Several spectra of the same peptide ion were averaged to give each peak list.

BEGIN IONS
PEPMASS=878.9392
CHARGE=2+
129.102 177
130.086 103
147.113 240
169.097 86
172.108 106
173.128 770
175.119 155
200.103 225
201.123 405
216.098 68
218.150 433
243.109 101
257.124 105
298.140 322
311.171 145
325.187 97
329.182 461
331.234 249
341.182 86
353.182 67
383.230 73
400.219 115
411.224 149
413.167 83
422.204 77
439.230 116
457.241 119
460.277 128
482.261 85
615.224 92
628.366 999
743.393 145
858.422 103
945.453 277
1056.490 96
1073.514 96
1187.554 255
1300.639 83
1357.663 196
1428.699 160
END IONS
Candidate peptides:
1. SLQAGLNQSDDPAEIAK | confident, 99%
Molecular formula: C73H121N21O29
Protein match: Leu/Ile/Val-binding protein (livJ, P0AD96)
Residues: 309-325
Stretches of unproven order: S1-L2, P12-A13
Assigned peaks:
* 628.366 = y6
* 173.128 = a2
* 329.182 = b3
* 218.150 = y2
* 201.123 = b2
* 298.140 = internal PAE
* 945.453 = y9
* 1187.554 = y11
* 331.234 = y3
* 147.113 = y1
* 200.103 = internal QA
* 1357.663 = y13
* 129.102 = y1-H2O
* 1428.699 = y14
* 411.224 = internal PAEI
* 311.171 = b3-H2O
* 743.393 = y7
* 460.277 = y4
* 457.241 = b5
* 439.230 = b5-H2O
* 400.219 = b4
* 172.108 = internal QA-CO
* 257.124 = internal QAG
* 130.086 = y1-NH3
* 858.422 = y8
* 243.109 = internal NQ
* 1073.514 = y10
* 1056.490 = y10-NH3
* 169.097 = internal PA
* 482.261 = internal PAEIA
* 1300.639 = y12
* 413.167 = internal DPAE
* 216.098 = internal QS

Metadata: organism=Escherichia coli. Dissociation method: HCD.